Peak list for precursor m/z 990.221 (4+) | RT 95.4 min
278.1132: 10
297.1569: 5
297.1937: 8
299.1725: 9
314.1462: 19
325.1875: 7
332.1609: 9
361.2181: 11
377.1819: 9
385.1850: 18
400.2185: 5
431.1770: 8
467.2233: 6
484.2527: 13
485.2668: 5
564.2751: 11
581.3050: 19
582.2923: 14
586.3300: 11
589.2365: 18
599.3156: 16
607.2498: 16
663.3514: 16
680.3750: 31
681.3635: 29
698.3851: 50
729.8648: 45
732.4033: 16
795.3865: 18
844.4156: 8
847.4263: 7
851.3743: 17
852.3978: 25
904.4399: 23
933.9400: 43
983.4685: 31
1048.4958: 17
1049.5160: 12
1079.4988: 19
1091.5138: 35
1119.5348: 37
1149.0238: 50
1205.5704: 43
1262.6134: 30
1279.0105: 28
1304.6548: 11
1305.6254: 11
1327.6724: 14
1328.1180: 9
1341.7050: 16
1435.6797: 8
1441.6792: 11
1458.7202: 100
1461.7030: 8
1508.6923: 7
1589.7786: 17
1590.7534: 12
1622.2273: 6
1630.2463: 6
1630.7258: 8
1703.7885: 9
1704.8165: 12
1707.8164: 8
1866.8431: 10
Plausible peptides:
1) TIANQAVPFSACTMLLDSEVYNMPLESQGDENKSVR (almost certain, 99%)
Formula: C168H269N45O59S3 | Monoisotopic mass: 3956.8594 Da | Intensity explained: 71% | Backbone bonds with an ion: 19 of 35 | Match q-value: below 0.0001 | Stretches of unproven order: T1-N4, Q5-A6, P8-F9, S10-T13, S18-E19, P24-E26, S27-Q28, E31-K33, S34-R36
Identified fragments:
278.1132: 10 int YN
297.1569: 5 ?
297.1937: 8 ?
299.1725: 9 int IAN
314.1462: 19 int ANQ
325.1875: 7 ?
332.1609: 9 int PFS
361.2181: 11 y3
377.1819: 9 int VYN
385.1850: 18 int ANQA
400.2185: 5 b4
431.1770: 8 int DSEV
467.2233: 6 ?
484.2527: 13 ?
485.2668: 5 ?
564.2751: 11 ?
581.3050: 19 b6-H2O
582.2923: 14 b6-NH3
586.3300: 11 y5-NH3
589.2365: 18 ?
599.3156: 16 b6
607.2498: 16 ?
663.3514: 16 ?
680.3750: 31 b7-H2O
681.3635: 29 b7-NH3
698.3851: 50 b7
729.8648: 45 y13++
732.4033: 16 y6
795.3865: 18 y14++
844.4156: 8 ?
847.4263: 7 y7
851.3743: 17 ?
852.3978: 25 y15++
904.4399: 23 y8
933.9400: 43 y16++
983.4685: 31 y17++
1048.4958: 17 ?
1049.5160: 12 ?
1079.4988: 19 ?
1091.5138: 35 y19++
1119.5348: 37 y10
1149.0238: 50 y20++
1205.5704: 43 y21++
1262.6134: 30 ?
1279.0105: 28 ?
1304.6548: 11 b13
1305.6254: 11 ?
1327.6724: 14 ?
1328.1180: 9 ?
1341.7050: 16 ?
1435.6797: 8 b14
1441.6792: 11 y13-NH3
1458.7202: 100 y13
1461.7030: 8 ?
1508.6923: 7 y27++
1589.7786: 17 y14
1590.7534: 12 ?
1622.2273: 6 y29-NH3++
1630.2463: 6 ?
1630.7258: 8 y29++
1703.7885: 9 y15
1704.8165: 12 ?
1707.8164: 8 ?
1866.8431: 10 y16

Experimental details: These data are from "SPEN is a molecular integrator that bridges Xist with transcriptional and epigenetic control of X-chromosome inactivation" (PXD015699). Sample source (organism): Mus musculus. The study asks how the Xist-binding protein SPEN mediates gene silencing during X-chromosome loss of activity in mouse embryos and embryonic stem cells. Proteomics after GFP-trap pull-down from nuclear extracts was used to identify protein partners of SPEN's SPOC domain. Sample details: material: nuclear extract; extract: GFP-trap immunoprecipitate. The proteins underwent trypsin digestion. Precursors were fragmented using HCD; instrument: Q Exactive HF-X.